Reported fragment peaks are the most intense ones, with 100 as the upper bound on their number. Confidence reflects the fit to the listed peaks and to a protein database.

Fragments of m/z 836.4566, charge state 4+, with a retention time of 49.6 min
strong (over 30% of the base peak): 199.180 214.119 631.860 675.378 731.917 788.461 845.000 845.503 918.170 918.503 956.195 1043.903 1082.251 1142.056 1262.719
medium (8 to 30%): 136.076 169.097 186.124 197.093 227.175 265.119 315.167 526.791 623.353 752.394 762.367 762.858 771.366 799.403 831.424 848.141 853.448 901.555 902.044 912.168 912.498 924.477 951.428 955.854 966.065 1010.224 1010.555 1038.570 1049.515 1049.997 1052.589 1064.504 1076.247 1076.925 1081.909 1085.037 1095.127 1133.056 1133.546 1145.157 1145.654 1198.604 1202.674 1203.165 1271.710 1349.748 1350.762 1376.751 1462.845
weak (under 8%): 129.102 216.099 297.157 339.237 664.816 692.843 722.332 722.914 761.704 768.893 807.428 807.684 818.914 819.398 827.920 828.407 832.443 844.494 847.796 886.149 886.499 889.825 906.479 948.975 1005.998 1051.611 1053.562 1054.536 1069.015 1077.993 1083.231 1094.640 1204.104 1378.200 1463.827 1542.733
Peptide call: VNTYLPNHDTSGLEILILSPLKATEYTLAR (firm)
Chemical formula: C151H244N38O47
Intensity explained: 66%
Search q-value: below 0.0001
Source protein: Isocitrate dehydrogenase [NADP] (Celly_0015, F0RFA8)
Neutral mass: 3341.797 Da
Stretches of unproven order: P6-N7, S11-L13, P20-L21, Y26-R30
Fragment annotation: Imm-Y at 136.076; a2 at 186.124; b2-NH3 at 197.093; int(IL-CO) at 199.180; b2 at 214.119; int(NT) at 216.099; int(IL) at 227.175; int(TY) at 265.119; b3-H2O at 297.157; b3 at 315.167; int(PLK) at 339.237; y9++ at 526.791; y5 at 623.353; y11++ at 631.860; y12++ at 675.378; y13-H2O++ at 722.914; y13++ at 731.917; y6 at 752.394; b14-H2O++ at 762.367; b14-NH3++ at 762.858; b14++ at 771.366; y14++ at 788.461; b15-H2O++ at 818.914; b15-NH3++ at 819.398; b15++ at 827.920; y15++ at 845.000; y15++ isotope at 845.503; y23+++ at 847.796; y7 at 853.448; y16++ at 901.555; y8-H2O at 906.479; y25+++ at 918.170; y25+++ isotope at 918.503; y8 at 924.477; y26+++ at 955.854; y26+++ isotope at 956.195; y17++ at 966.065; y27+++ at 1010.224; y27+++ isotope at 1010.555; y28+++ at 1043.903; y9 at 1052.589; y29+++ at 1081.909; y29+++ isotope at 1082.251; y20++ at 1094.640; y21++ at 1145.157; y21++ isotope at 1145.654; y22++ at 1202.674; y11 at 1262.719; y12 at 1349.748; y12 isotope at 1350.762; y25++ at 1376.751; y13 at 1462.845

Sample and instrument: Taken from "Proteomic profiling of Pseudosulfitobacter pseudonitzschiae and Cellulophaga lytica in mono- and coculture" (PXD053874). Species in the dataset: Cellulophaga lytica and Pseudosulfitobacter pseudonitzschiae. Experimental condition: material: cells from agar colonies; medium: RMAR agar (1.2% agar). Proteins were proteolysed with trypsin. For these measurements the instrument was Orbitrap Exploris 480 and fragmentation was done by HCD.